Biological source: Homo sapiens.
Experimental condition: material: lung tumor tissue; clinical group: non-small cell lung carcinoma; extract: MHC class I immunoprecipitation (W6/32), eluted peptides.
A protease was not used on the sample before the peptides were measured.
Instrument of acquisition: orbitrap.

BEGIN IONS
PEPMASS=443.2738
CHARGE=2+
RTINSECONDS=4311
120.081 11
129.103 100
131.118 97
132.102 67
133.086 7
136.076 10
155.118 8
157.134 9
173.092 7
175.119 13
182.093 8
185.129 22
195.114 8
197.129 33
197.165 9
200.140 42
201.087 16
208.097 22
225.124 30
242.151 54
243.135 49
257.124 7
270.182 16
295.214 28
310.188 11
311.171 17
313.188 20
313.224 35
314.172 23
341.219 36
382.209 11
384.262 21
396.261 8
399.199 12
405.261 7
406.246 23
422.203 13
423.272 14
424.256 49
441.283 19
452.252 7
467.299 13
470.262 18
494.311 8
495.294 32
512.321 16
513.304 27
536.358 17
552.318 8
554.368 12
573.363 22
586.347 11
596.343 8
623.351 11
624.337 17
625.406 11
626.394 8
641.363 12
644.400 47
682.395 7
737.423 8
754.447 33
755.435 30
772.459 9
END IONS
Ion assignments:
y1 132.102
b2 242.151
y2-18 243.135
b4-17 424.256
y6 644.400
int. AKL 313.224
b7 754.447
y7-17 755.435
b2-17 225.124
y3-18 314.172
y5 573.363
int. AKLA 384.262
b3 313.188
b4 441.283
b5-18 536.358
b4-18 423.272
b5 554.368
b6 625.406
y7 772.459
y6-18 626.394
b7-17 737.423
Putative peptide: LQAKLAEI
Chance of being right: 99%
Modifications: none
Molecular formula: C40H72N10O12
Precursor mass error: -0.1 ppm
Matched intensity: 42%
Bonds covered: 7 of 7
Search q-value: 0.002
Protein's organism: Homo sapiens